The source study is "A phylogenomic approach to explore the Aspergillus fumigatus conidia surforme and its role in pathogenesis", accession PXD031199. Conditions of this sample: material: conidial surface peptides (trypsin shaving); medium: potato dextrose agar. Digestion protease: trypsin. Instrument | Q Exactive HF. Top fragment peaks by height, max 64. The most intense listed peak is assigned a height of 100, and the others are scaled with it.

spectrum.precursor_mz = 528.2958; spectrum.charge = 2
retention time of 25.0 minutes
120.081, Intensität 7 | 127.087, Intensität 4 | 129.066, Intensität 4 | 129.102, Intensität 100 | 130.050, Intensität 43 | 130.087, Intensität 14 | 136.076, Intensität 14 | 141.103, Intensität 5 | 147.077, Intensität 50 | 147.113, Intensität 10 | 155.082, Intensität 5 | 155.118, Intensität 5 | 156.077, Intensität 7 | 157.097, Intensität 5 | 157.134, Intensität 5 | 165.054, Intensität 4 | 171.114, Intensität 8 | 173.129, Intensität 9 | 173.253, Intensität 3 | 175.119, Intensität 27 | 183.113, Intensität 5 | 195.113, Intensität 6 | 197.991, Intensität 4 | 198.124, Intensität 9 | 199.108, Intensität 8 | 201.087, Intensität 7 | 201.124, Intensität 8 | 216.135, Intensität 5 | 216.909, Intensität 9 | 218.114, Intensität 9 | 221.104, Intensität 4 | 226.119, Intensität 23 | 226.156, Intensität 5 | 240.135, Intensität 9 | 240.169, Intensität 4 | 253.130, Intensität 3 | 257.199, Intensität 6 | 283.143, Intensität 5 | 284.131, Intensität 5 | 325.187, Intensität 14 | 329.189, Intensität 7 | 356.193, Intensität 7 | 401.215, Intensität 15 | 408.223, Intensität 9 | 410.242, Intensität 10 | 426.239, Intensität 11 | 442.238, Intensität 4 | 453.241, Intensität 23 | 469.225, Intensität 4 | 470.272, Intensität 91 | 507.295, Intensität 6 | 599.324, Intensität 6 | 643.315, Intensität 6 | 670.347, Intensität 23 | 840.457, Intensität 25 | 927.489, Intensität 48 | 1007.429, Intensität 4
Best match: KSGLAEPPTR
Estimated probability: 0.99
PTMs: none; Monoisotopic mass: 1054.5771 Da; Error: -0.1 ppm; Matched intensity: 34%; Bond coverage: 5 of 9; Precursor neutral mass: 1054.577 Da; Residues the ladder does not order: G3-L4, A5-E6, P7-T9
Marked peaks:
- y1, 175.12
- b2-H2O, 198.12
- b2-NH3, 199.11
- b2, 216.14
- y3-NH3, 356.19
- y4-NH3, 453.24
- y4, 470.27
- y6, 670.35
- y8, 840.46
- y9, 927.49